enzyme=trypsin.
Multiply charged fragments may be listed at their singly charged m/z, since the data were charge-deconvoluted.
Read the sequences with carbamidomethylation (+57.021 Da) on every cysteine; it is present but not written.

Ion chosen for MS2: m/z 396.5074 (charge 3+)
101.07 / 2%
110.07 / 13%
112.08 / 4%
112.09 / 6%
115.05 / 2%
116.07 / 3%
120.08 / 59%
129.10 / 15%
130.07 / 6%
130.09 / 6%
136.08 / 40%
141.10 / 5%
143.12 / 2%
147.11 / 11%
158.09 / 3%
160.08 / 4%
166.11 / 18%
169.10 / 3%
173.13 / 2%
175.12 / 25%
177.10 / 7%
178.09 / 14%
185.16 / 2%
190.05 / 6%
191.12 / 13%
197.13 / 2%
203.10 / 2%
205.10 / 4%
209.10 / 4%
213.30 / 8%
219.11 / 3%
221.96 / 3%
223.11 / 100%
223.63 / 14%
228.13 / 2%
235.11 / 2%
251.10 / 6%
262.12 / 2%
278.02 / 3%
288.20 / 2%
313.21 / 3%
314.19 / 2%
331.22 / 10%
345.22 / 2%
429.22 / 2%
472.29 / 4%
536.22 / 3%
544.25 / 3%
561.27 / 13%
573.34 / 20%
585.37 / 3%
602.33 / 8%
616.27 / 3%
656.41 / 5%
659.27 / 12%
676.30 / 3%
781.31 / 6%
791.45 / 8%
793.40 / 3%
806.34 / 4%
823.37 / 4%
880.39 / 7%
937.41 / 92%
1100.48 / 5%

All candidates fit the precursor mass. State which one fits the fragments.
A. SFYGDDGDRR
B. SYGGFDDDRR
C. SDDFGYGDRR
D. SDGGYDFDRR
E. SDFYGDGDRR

B fits best. Ion matches (b and y): 6 for A, 11 for B, 5 for C, 5 for D and 5 for E.

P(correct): 99%
What each peak is: 112.09 is imm(R-17); 115.05 is int(GG); 120.08 is imm(F); 136.08 is imm(Y); 158.09 is y1-17; 166.11 is y2^2; 175.12 is y1; 177.10 is int(GF-28); 205.10 is int(GF); 223.11 is a2; 223.63 is y3^2; 251.10 is b2; 262.12 is int(GGF); 313.21 is y2-18; 314.19 is y2-17; 331.22 is y2; 429.22 is y3-17; 544.25 is y4-17; 561.27 is y4; 659.27 is y5-17; 676.30 is y5; 806.34 is y6-17; 823.37 is y6; 880.39 is y7; 937.41 is y8; 1100.48 is y9